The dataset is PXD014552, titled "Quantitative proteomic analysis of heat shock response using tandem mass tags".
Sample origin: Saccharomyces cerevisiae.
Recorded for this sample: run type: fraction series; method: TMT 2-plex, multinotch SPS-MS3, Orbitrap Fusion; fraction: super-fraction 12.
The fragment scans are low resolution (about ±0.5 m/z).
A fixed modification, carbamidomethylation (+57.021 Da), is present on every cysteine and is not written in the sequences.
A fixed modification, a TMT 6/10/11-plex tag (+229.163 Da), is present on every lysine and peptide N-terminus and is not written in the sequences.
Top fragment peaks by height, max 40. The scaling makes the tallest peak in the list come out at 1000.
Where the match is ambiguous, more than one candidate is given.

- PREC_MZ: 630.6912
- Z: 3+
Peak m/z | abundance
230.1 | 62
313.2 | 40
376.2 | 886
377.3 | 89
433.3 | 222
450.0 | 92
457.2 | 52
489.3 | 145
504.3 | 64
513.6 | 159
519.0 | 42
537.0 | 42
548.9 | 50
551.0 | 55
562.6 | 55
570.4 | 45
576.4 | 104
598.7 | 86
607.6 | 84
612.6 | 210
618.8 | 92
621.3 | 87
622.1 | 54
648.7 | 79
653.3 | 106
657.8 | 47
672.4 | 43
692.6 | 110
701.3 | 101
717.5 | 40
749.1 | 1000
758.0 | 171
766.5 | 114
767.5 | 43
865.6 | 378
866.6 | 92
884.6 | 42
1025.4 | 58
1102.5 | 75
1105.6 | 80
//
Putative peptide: NIPVLVCCESLK [99%]
Modified residues: only the fixed ones
Intensity explained: 72%
Backbone bonds with an ion: 7 of 11
Protein match: Translation initiation factor eIF2B subunit delta (GCD2, P12754)
Protein's organism: Saccharomyces cerevisiae
Stretches of unproven order: N1-I2, P3-V4, C7-E9
What each peak is: y1 (376.2); y1 M+1 (377.3); b6^2 or y5^2 (433.3); b2 (457.2); y2 (489.3); b7^2 or y6^2 (513.6); y7^2 (562.6); y3 (576.4); b4 (653.3); b9^2 (657.8); b10-18^2 (692.6); b10^2 (701.3); y10^2 (717.5); b11-18^2 (749.1); b11^2 (758.0); b5 (766.5); b5 M+1 (767.5); b6 or y5 (865.6); y6 (1025.4)